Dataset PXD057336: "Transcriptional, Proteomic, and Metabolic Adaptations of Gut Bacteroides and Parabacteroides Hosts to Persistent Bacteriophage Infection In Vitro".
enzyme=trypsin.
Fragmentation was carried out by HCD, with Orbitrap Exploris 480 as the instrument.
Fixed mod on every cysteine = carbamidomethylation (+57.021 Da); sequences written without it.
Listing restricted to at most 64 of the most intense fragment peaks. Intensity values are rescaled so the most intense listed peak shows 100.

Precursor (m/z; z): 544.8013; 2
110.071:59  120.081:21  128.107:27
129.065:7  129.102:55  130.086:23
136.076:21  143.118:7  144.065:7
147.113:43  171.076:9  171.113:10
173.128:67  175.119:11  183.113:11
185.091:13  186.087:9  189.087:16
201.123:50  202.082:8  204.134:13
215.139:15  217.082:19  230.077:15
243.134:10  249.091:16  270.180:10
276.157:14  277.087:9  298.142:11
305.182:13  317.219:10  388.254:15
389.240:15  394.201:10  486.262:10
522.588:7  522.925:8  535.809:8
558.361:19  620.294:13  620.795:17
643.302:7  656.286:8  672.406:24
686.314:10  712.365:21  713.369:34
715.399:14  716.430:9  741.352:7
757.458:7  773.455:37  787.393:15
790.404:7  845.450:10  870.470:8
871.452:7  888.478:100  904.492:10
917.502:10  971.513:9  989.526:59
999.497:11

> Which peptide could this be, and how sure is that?
VTDTNGLAAVK
Conf.: confident

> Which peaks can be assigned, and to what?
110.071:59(?)  120.081:21(?)  128.107:27(?)
129.065:7(?)  129.102:55(y1-H2O)  130.086:23(y1-NH3)
136.076:21(?)  143.118:7(internal GL-CO)  144.065:7(?)
147.113:43(y1)  171.076:9(?)  171.113:10(internal GL)
173.128:67(a2)  175.119:11(?)  183.113:11(b2-H2O)
185.091:13(?)  186.087:9(?)  189.087:16(internal TD-CO)
201.123:50(b2)  202.082:8(?)  204.134:13(?)
215.139:15(?)  217.082:19(internal TD)  230.077:15(?)
243.134:10(?)  249.091:16(?)  270.180:10(?)
276.157:14(?)  277.087:9(?)  298.142:11(b3-H2O)
305.182:13(?)  317.219:10(y3)  388.254:15(y4)
389.240:15(?)  394.201:10(?)  486.262:10(y10-H2O^2+)
522.588:7(?)  522.925:8(?)  535.809:8(?)
558.361:19(y6)  620.294:13(?)  620.795:17(?)
643.302:7(?)  656.286:8(?)  672.406:24(y7)
686.314:10(?)  712.365:21(?)  713.369:34(?)
715.399:14(?)  716.430:9(?)  741.352:7(?)
757.458:7(?)  773.455:37(y8)  787.393:15(?)
790.404:7(?)  845.450:10(?)  870.470:8(y9-H2O)
871.452:7(y9-NH3)  888.478:100(y9)  904.492:10(?)
917.502:10(?)  971.513:9(y10-H2O)  989.526:59(y10)
999.497:11(?)